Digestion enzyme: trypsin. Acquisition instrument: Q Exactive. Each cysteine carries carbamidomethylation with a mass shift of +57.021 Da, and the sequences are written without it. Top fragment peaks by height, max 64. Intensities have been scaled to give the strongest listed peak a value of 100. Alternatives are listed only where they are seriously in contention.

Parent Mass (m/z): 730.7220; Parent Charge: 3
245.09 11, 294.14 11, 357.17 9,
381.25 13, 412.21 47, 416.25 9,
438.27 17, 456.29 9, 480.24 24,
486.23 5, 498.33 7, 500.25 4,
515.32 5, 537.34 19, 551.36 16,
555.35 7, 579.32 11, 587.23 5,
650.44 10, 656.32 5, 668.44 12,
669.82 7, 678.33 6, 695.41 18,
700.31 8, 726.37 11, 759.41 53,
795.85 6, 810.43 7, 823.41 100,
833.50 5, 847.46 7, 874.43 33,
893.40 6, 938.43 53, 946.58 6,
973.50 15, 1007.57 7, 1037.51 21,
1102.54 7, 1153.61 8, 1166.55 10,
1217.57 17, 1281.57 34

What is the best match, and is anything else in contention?
1. VLSVVGILQDEVDPM(ox)VSVM(ox)K 0.99

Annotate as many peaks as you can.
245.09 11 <?>, 294.14 11 <y2+>, 357.17 9 <?>,
381.25 13 <b4-H2O+>, 412.21 47 <y7++>, 416.25 9 <y4-CH4SO+>,
438.27 17 <?>, 456.29 9 <?>, 480.24 24 <?>,
486.23 5 <?>, 498.33 7 <b5+>, 500.25 4 <?>,
515.32 5 <y5-CH4SO+>, 537.34 19 <b6-H2O+>, 551.36 16 <?>,
555.35 7 <b6+>, 579.32 11 <y5+>, 587.23 5 <?>,
650.44 10 <?>, 656.32 5 <?>, 668.44 12 <b7+>,
669.82 7 <?>, 678.33 6 <?>, 695.41 18 <?>,
700.31 8 <?>, 726.37 11 <y6+>, 759.41 53 <y7-CH4SO+>,
795.85 6 <?>, 810.43 7 <?>, 823.41 100 <y7+>,
833.50 5 <?>, 847.46 7 <?>, 874.43 33 <y8-CH4SO+>,
893.40 6 <?>, 938.43 53 <y8+>, 946.58 6 <?>,
973.50 15 <y9-CH4SO+>, 1007.57 7 <b10-NH3+>, 1037.51 21 <y9+>,
1102.54 7 <?>, 1153.61 8 <?>, 1166.55 10 <y10+>,
1217.57 17 <?>, 1281.57 34 <y11+>

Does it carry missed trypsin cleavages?
No missed cleavages.

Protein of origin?
26S proteasome regulatory subunit 4 homolog A (RPT2A, Q9SZD4), residues 159 to 178 (other genes whose proteins hold it: 3).

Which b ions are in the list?
b5, b6 and b7.